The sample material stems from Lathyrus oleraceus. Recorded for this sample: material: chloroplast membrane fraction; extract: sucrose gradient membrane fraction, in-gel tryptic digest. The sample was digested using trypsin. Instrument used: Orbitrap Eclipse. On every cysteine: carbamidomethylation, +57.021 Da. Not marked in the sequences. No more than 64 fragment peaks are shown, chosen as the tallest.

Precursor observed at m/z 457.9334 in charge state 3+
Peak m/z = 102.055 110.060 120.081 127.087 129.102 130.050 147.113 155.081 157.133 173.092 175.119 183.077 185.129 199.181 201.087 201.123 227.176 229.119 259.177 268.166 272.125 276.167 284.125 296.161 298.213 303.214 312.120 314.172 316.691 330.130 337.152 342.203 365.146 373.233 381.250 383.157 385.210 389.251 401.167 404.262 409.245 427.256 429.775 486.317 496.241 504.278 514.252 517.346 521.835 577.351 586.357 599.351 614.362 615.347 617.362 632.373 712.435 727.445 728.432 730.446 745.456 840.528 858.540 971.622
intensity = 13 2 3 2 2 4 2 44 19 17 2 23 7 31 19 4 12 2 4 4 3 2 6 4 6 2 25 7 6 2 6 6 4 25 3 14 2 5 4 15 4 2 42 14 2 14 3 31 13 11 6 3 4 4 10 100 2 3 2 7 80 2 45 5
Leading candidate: EAEAILLDITRK (99%)
Mods: none
Formula: C60H106N16O20
Theoretical neutral mass: 1370.7769 Da
Error: +1.0 ppm
Neutral mass: 1370.778 Da
Stretches of unproven order: E1-A2
Explained peaks: 102.055 [a1] | 129.102 [y1-H2O] | 147.113 [y1] | 157.133 [int. AI-CO] | 173.092 [a2] | 183.077 [b2-H2O] | 185.129 [int. AI] | 199.181 [int. IL-CO] | 201.087 [b2] | 201.123 [int. LD-CO] | 227.176 [int. IL] | 229.119 [int. LD] | 259.177 [y4^2] | 272.125 [int. AEA] | 296.161 [int. EAI-H2O] | 298.213 [int. AIL] | 303.214 [y2] | 312.120 [b3-H2O] | 314.172 [int. EAI] | 316.691 [y5^2] | 330.130 [b3] | 342.203 [int. LLD] | 373.233 [y6^2] | 383.157 [b4-H2O] | 385.210 [int. AEAI] | 401.167 [b4] | 404.262 [y3] | 427.256 [int. EAIL] | 429.775 [y7^2] | 486.317 [y8^2] | 496.241 [b5-H2O] | 514.252 [b5] | 517.346 [y4] | 521.835 [y9^2] | 577.351 [y10-H2O^2] | 586.357 [y10^2] | 614.362 [y5-H2O] | 615.347 [y5-NH3] | 632.373 [y5] | 727.445 [y6-H2O] | 728.432 [y6-NH3] | 745.456 [y6] | 840.528 [y7-H2O] | 858.540 [y7] | 971.622 [y8]